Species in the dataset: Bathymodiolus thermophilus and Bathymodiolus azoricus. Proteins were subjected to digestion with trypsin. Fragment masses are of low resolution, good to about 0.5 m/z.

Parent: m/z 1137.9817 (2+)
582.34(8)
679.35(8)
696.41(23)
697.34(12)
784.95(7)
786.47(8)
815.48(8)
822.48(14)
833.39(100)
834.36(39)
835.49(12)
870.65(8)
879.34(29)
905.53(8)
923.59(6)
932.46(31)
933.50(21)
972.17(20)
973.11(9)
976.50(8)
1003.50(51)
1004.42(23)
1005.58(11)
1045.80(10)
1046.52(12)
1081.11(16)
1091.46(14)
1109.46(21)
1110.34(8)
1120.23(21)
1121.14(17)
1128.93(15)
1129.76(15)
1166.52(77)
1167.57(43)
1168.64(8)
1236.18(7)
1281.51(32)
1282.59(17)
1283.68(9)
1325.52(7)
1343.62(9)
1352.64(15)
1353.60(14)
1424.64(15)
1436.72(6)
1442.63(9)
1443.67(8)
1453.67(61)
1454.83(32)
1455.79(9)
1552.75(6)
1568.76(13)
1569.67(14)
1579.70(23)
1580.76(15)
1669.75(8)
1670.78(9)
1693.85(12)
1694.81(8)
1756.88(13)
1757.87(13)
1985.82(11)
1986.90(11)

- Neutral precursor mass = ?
  A neutral mass of 2273.949 Da follows from (m/z − 1.00728) × 2.

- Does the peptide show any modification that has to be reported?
  No, there is none to report.

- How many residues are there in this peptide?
  21 residues long.

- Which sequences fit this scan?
  GGAFGESTDTADYAVHNYEDR
Confidence: almost certain, 99%

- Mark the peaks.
  833.39 y6, 1166.52 y9, 1453.67 y12, 1003.50 y8, 1167.57 y9+i, 834.36 y6+i, 1454.83 y12+i, 1281.51 y10, 932.46 y7, 696.41 y5, 1004.42 y8+i, 1579.70 b16, 1109.46 b12, 933.50 y7+i, 972.17 y17²⁺, 1282.59 y10+i, 1081.11 y19²⁺, 1128.93 p-H2O²⁺, 1580.76 b16+i, 1352.64 y11, 1424.64 b15-H2O, 1569.67 y13+i, 1091.46 b12-H2O, 822.48 b9, 1353.60 y11+i, 1756.88 y15, 1568.76 y13, 1757.87 y15+i, 697.34 y5+i, 1693.85 b17, 1985.82 b19, 1986.90 b19+i, 1045.80 y18²⁺, 1670.78 y14+i, 1442.63 b15, 1343.62 b14, 582.34 y4, 976.50 b11-H2O, 1110.34 b12+i, 1669.75 y14, 815.48 y6-H2O, 1694.81 b17+i, 1443.67 b15+i, 1325.52 b14-H2O, 784.95 y13²⁺, 923.59 b10, 1436.72 y12-NH3

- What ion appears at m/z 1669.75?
  m/z 1669.75: y14, the last 14 residues (TDTADYAVHNYEDR), charge 1+.

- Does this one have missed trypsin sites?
  It has none.

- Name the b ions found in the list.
  b9, b10, b12, b14, b15, b16, b17 and b19.